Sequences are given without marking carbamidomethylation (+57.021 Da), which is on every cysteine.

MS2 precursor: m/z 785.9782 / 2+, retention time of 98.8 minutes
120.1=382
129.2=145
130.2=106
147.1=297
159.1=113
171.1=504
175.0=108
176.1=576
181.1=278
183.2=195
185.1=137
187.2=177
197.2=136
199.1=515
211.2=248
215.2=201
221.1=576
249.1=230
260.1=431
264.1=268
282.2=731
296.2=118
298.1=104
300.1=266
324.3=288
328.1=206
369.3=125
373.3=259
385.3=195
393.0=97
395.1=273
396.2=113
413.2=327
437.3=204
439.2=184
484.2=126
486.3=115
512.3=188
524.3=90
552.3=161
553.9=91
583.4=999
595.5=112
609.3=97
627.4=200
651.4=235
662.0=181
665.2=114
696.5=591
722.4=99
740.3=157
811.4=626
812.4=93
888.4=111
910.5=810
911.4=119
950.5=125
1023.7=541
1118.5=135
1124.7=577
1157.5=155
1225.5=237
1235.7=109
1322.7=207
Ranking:
- FTPTTLVDLPILLK | 0.99
Modified residues: none
Elemental formula: C76H127N15O20
Precursor error: +2.3 ppm
Intensity explained: 45%
Bonds covered: 12 of 13
Peak labels: {"147.1": "y_1+", "260.1": "y_2+", "373.3": "y_3+", "486.3": "y_4+", "583.4": "y_5+", "696.5": "y_6+", "811.4": "y_7+", "910.5": "y_8+", "1023.7": "y_9+", "512.3": "y_9++", "1124.7": "y_10+", "1225.5": "y_11+", "1322.7": "y_12+", "662.0": "y_12++", "249.1": "b_2+", "129.2": "y_1-H2O+", "328.1": "b_3-H2O+", "221.1": "a_2+", "812.4": "y_7+ isotope", "911.4": "y_8+ isotope"}

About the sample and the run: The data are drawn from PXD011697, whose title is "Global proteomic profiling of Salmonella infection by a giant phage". Biological source: Salmonella phage SPN3US. Cells pelleted, boiled in SDS buffer, separated on 12% SDS-PAGE, each lane cut into six slices, reduced (TCEP), alkylated (iodoacetamide), trypsin digested in gel; HPLC-ESI-MS/MS on Orbitrap Fusion Lumos. Sample conditions: material: cells; medium: M9CA medium with glucose. The protease used was trypsin. The instrument was Orbitrap Fusion Lumos. The fragment scans are low resolution (about ±0.5 m/z).